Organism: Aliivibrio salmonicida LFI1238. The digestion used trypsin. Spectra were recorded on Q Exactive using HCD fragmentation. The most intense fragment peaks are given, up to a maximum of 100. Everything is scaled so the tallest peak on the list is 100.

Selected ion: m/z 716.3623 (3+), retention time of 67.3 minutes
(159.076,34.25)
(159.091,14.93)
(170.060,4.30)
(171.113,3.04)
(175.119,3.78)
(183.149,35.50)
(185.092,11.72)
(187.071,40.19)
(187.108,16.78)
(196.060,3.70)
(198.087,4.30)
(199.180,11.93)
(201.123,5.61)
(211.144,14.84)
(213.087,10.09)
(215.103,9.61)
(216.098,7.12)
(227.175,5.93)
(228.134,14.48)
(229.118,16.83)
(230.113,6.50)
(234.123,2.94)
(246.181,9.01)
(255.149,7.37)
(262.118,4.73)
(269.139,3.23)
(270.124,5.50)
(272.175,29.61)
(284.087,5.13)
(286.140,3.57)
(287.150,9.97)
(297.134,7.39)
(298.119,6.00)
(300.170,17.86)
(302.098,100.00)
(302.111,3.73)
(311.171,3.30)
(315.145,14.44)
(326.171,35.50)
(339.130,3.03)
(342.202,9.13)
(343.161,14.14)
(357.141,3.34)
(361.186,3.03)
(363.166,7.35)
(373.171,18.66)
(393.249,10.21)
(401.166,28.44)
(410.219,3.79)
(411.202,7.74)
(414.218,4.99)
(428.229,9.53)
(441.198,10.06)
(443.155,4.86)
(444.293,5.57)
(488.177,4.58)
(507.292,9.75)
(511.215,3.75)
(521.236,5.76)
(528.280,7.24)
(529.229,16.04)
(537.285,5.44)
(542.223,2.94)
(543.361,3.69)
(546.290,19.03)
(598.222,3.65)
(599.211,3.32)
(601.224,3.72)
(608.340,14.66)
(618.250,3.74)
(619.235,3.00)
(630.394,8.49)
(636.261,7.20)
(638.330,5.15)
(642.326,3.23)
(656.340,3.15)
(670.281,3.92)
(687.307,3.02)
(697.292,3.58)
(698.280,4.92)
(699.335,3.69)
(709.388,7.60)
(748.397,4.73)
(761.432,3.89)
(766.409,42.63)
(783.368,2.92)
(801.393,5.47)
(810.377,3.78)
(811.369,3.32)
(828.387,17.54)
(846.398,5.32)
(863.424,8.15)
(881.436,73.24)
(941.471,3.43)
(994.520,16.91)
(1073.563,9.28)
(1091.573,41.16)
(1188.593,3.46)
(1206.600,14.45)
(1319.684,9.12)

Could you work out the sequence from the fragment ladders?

The precursor appears at m/z 716.3623 with charge 3+; its neutral mass is 2146.065 Da.

y ions read from the C-terminal end; the starting point is water plus a proton (19.018):
y2 246.181: +227.163 = possibly K + V
y3 393.249: +147.068 = F
y4 507.292: +114.043 = N
y5 608.340: +101.048 = T
y6 709.388: +101.048 = T
y7 766.409: +57.021 = G
y8 881.436: +115.027 = D
y9 994.520: +113.084 = L/I
y10 1091.573: +97.053 = P
y11 1206.600: +115.027 = D
y12 1319.684: +113.084 = L/I
Last y ion to whole peptide (MH+): 827.39 = an unread stretch

We read the b series from the N-terminus, starting from a proton (1.007):
b 187.071: +186.064 = possibly W, or A + D, or E + G
b 302.098: +115.027 = D
b 401.166: +99.068 = V
b 529.229: +128.063 = Q
b 828.387: +299.158 = possibly L/I + W
b 941.471: +113.084 = L/I

Combined: (186.064 Da)DVQ(299.158 Da)LDPLDGTTNF(227.163 Da). These steps give only the mass of each gap. Leu and Ile weigh the same, so both are written L.

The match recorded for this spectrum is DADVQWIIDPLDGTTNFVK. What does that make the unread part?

DA accounts for the 186.064 gap (calc. 186.064).
WI accounts for the 299.158 gap (calc. 299.163).
VK accounts for the 227.163 gap (calc. 227.163).
Its calculated mass is 2146.058 Da, and the precursor gives 2146.065.

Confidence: high, 99%
Annotation: 302.098 -> b3 | 881.436 -> y8 | 766.409 -> y7 | 1091.573 -> y10 | 187.071 -> b2 | 183.149 -> internal-PL-28 | 326.171 -> internal-IDP | 159.076 -> a2 | 272.175 -> internal-WI-28 | 401.166 -> b4 | 546.290 -> y10^2 | 373.171 -> a4 | 300.170 -> internal-WI | 828.387 -> b7 | 994.520 -> y9 | 229.118 -> internal-ID | 187.108 -> internal-DV-28 | 529.229 -> b5 | 159.091 -> immonium W | 211.144 -> internal-PL | 608.340 -> y5 | 228.134 -> internal-VQ | 1206.600 -> y11 | 315.145 -> internal-QW | 343.161 -> internal-DVQ | 199.180 -> internal-II-28 | 185.092 -> internal-DP-28 | 393.249 -> y3 | 213.087 -> internal-DP | 441.198 -> internal-DPLD | 287.150 -> internal-QW-28 | 507.292 -> y4 | 215.103 -> internal-DV | 428.229 -> internal-QWI | 1073.563 -> y10-18 | 342.202 -> internal-IID | 1319.684 -> y12 | 246.181 -> y2 | 863.424 -> y8-18 | 709.388 -> y6 | 363.166 -> internal-TNF | 528.280 -> internal-WIID | 216.098 -> internal-TN | 227.175 -> internal-II | 201.123 -> internal-ID-28 | 537.285 -> y10-18^2 | 284.087 -> b3-18 | 698.280 -> b6-17 | 262.118 -> internal-NF | 748.397 -> y7-18 | 198.087 -> internal-TN-18 | 810.377 -> b7-18 | 511.215 -> b5-18 | 697.292 -> b6-18 | 286.140 -> internal-ADV | 1188.593 -> y11-18 | 941.471 -> b8 | 811.369 -> b7-17 | 361.186 -> internal-NFV | 234.123 -> internal-NF-28